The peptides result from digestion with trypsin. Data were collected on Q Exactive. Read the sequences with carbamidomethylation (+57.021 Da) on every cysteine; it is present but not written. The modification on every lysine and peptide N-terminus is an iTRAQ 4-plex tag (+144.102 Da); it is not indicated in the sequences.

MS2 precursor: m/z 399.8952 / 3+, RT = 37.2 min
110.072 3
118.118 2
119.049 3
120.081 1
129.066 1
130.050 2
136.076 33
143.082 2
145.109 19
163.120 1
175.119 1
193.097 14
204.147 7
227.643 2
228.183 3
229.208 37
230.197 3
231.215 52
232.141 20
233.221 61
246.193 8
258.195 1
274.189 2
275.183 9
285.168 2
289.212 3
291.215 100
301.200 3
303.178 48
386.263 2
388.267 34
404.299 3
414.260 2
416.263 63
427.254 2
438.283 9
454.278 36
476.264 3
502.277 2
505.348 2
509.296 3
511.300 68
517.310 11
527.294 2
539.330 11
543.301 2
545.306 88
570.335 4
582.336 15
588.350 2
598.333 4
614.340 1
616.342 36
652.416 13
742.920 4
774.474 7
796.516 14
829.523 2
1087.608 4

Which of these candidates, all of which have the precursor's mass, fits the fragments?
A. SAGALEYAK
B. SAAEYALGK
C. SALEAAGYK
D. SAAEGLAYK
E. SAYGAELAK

Which one? C, SALEAAGYK.

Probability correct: 99%
Labelled peaks: {"291.215": "y1", "545.306": "b4", "511.300": "y3", "416.263": "b3", "303.178": "b2", "454.278": "y2", "616.342": "b5", "388.267": "a3", "136.076": "Y immonium", "232.141": "b1", "145.109": "cleaved tag", "582.336": "y4", "517.310": "a4", "275.183": "a2", "204.147": "a1", "598.333": "b5-H2O", "274.189": "y1-NH3", "285.168": "b2-H2O", "227.643": "y2 2+", "527.294": "b4-H2O", "588.350": "a5", "143.082": "internal AA", "129.066": "internal AG"}